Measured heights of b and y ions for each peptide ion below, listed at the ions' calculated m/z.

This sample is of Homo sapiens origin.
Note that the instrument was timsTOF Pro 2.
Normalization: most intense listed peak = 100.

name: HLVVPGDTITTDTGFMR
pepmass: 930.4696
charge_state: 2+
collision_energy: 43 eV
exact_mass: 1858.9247
m_z: [251.1503, 350.2187, 449.2871, 611.2970, 718.3882, 928.4193, 932.5200, 1314.5995, 1411.6522, 1510.7206]
I: [61, 76, 100, 45, 95, 42, 99, 14, 39, 43]
assignment: ["b2", "b3", "b4", "y5", "b7", "y8", "b9", "y12", "y13", "y14"]

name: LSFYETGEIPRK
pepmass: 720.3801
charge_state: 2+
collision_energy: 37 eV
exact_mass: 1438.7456
m_z: [303.2139, 348.1918, 400.2667, 511.2551, 513.3508, 640.2977, 642.3933, 699.4148, 741.3454, 800.4625, 927.4094, 929.5051, 1040.4935, 1092.5684, 1239.6368]
I: [57, 92, 49, 46, 46, 29, 45, 42, 59, 100, 53, 45, 7, 67, 31]
assignment: ["y2", "b3", "y3", "b4", "y4", "b5", "y5", "y6", "b6", "y7", "b8", "y8", "b9", "y9", "y10"]

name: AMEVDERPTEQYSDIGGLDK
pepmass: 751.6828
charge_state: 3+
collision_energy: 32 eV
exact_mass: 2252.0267
m_z: [332.1275, 484.2402, 489.2668, 579.7584, 602.3508, 643.7877, 675.2654, 711.8410, 717.3777, 725.3194, 789.8915, 804.4098, 831.3665, 854.4128, 882.8909, 911.9263, 939.9124, 961.4605, 967.4731, 1025.9818, 1029.4669, 1091.5021, 1095.5317, 1158.5095, 1286.5681, 1422.6747, 1449.6315]
I: [47, 59, 72, 42, 54, 53, 50, 55, 57, 52, 34, 45, 54, 55, 9, 98, 29, 36, 69, 100, 48, 51, 30, 38, 40, 23, 43]
assignment: ["b3", "y9++", "y5", "b10++", "y6", "b11++", "b6", "y13++", "y7", "b12++", "y14++", "y8", "b7", "y15++", "b15++", "y16++", "b17++", "y17++", "y9", "y18++", "b9", "y19++", "y10", "b10", "b11", "y13", "b12"]

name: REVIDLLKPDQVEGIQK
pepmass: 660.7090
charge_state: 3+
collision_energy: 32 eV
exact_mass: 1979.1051
m_z: [420.2529, 445.2769, 507.2668, 571.3142, 574.3195, 590.3402, 613.3304, 673.3879, 684.3983, 726.4145, 768.4250, 796.9358, 801.4465, 839.4985, 916.4734, 917.5071, 967.5935, 1013.5262]
I: [50, 76, 99, 92, 36, 72, 54, 36, 69, 12, 68, 51, 60, 64, 52, 100, 30, 70]
assignment: ["b7++", "y4", "y9++", "y10++", "y5", "b10++", "b5", "y6", "y12++", "b6", "b13++", "b14++", "y7", "b7", "y8", "b16++", "b8", "y9"]

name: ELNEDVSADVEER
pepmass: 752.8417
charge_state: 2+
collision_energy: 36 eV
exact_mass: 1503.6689
m_z: [357.1768, 433.2041, 486.2195, 532.2725, 601.2464, 647.2995, 700.3148, 718.3366, 787.3469, 805.3687, 858.3840, 904.4371, 973.4109, 1019.4640, 1072.4794, 1148.5066, 1262.5496]
I: [44, 59, 80, 100, 44, 39, 84, 54, 73, 100, 48, 46, 38, 30, 27, 28, 37]
assignment: ["b3", "y3", "b4", "y4", "b5", "y5", "b6", "y6", "b7", "y7", "b8", "y8", "b9", "y9", "b10", "y10", "y11"]

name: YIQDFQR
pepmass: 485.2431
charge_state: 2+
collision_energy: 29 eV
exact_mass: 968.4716
m_z: [277.1547, 450.2459, 565.2729, 667.3086, 693.3315, 806.4155]
I: [29, 55, 30, 24, 100, 31]
assignment: ["b2", "y3", "y4", "b5", "y5", "y6"]

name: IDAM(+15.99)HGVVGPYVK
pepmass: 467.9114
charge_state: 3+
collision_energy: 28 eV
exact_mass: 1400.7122
m_z: [551.7893, 587.3079, 644.8214, 761.4556, 818.4771, 896.4294, 955.5359]
I: [64, 100, 98, 47, 43, 43, 45]
assignment: ["y10++", "y11++", "y12++", "y7", "y8", "b9", "y9"]

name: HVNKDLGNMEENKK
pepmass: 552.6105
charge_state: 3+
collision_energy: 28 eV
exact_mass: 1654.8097
m_z: [354.1954, 518.2933, 531.7661, 594.2994, 647.3359, 759.8827, 764.4050]
I: [61, 51, 70, 52, 13, 68, 100]
assignment: ["b6++", "y4", "y9++", "b5", "y5", "y13++", "b7"]

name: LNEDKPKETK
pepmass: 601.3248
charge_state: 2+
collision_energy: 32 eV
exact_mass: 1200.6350
m_z: [248.1605, 472.2038, 730.4457, 845.4727, 954.4891, 974.5153]
I: [51, 100, 47, 64, 72, 70]
assignment: ["y2", "b4", "y6", "y7", "b8", "y8"]

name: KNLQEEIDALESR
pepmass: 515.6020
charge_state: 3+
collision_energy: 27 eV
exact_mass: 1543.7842
m_z: [262.1510, 356.2292, 391.1936, 504.2776, 575.3148, 613.3304, 690.3417, 742.3730, 803.4258, 855.4570, 970.4840, 1041.5211]
I: [52, 61, 100, 64, 84, 50, 69, 14, 35, 53, 23, 32]
assignment: ["y2", "b3", "y3", "y4", "y5", "b5", "y6", "b6", "y7", "b7", "b8", "b9"]